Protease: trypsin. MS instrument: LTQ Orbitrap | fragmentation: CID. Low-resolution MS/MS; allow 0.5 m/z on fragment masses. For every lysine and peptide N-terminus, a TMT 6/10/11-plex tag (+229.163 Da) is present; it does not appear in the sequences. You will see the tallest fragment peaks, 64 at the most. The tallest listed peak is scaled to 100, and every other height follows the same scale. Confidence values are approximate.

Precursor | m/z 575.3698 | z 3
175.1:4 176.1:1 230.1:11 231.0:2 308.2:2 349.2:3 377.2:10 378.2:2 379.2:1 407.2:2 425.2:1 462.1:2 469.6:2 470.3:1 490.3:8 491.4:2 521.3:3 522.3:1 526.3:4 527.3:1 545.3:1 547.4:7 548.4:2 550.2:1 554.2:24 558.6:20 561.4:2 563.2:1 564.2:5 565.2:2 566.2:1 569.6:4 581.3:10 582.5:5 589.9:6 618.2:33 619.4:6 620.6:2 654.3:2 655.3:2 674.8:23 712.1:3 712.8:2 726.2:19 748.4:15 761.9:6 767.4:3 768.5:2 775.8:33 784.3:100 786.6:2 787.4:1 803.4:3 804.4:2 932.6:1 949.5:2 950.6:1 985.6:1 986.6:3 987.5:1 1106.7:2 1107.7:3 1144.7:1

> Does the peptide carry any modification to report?
No, there is none to report.

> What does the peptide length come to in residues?
12 residues in total.

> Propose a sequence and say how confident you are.
FLGAPAKPPLVR
Estimated confidence: almost certain

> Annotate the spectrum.
y1	175.1
y5	581.3
y8	1106.7
y8^2+	554.2
y11^2+	674.8
b1	377.2
b2	490.3
b3	547.4
b10^2+	726.2
b11^2+	775.8
a1	349.2
b4 or y10^2+	618.2
b1 iso1	378.2
b2 iso1	491.4
b3 iso1	548.4

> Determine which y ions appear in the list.
y1, y5, y8 and y11.